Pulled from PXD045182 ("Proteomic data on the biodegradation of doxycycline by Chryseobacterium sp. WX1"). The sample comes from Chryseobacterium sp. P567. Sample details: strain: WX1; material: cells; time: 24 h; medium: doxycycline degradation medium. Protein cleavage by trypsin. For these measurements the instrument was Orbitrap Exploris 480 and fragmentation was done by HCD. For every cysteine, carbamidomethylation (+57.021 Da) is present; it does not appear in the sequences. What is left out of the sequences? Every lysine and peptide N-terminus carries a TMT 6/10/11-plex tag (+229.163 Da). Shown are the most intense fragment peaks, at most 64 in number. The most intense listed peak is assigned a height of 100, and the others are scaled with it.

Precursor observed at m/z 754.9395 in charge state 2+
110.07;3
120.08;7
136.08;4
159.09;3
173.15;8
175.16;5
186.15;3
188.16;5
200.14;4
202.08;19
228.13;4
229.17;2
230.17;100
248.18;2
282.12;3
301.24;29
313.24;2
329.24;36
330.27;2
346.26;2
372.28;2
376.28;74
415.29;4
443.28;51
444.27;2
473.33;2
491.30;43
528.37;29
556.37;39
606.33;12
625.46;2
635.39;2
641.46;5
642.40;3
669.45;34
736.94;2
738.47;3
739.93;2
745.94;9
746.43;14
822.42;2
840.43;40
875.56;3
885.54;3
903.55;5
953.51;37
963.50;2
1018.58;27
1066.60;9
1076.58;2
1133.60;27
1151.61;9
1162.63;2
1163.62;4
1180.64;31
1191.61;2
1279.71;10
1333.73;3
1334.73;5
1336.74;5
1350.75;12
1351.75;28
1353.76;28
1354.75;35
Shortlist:
1. VNILSFDDK | 99%
Mods: only the fixed ones
Molecular formula: C63[13C]8H115N13[15N]2O20
Mass error: -0.5 ppm
Share of listed intensity explained: 75%
Bond coverage: 7 of 8
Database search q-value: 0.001
Observed mass: 1507.864 Da
Stretches of unproven order: S5-F6
Peaks accounted for:
110.07;3 (n/a)
120.08;7 (imm. F)
136.08;4 (n/a)
159.09;3 (n/a)
173.15;8 (n/a)
175.16;5 (n/a)
186.15;3 (n/a)
188.16;5 (n/a)
200.14;4 (internal NI-28)
202.08;19 (n/a)
228.13;4 (internal NI)
229.17;2 (n/a)
230.17;100 (whole tag)
248.18;2 (n/a)
282.12;3 (n/a)
301.24;29 (a1)
313.24;2 (n/a)
329.24;36 (b1)
330.27;2 (n/a)
346.26;2 (n/a)
372.28;2 (n/a)
376.28;74 (y1)
415.29;4 (a2)
443.28;51 (b2)
444.27;2 (n/a)
473.33;2 (n/a)
491.30;43 (y2)
528.37;29 (a3)
556.37;39 (b3)
606.33;12 (y3)
625.46;2 (n/a)
635.39;2 (n/a)
641.46;5 (a4)
642.40;3 (n/a)
669.45;34 (b4)
736.94;2 (n/a)
738.47;3 (b5-18)
739.93;2 (n/a)
745.94;9 (precursor-18^2)
746.43;14 (precursor-17^2)
822.42;2 (y5-18)
840.43;40 (y5)
875.56;3 (a6)
885.54;3 (b6-18)
903.55;5 (b6)
953.51;37 (y6)
963.50;2 (n/a)
1018.58;27 (b7)
1066.60;9 (y7)
1076.58;2 (n/a)
1133.60;27 (b8)
1151.61;9 (n/a)
1162.63;2 (y8-18)
1163.62;4 (y8-17)
1180.64;31 (y8)
1191.61;2 (n/a)
1279.71;10 (n/a)
1333.73;3 (n/a)
1334.73;5 (n/a)
1336.74;5 (n/a)
1350.75;12 (n/a)
1351.75;28 (n/a)
1353.76;28 (n/a)
1354.75;35 (n/a)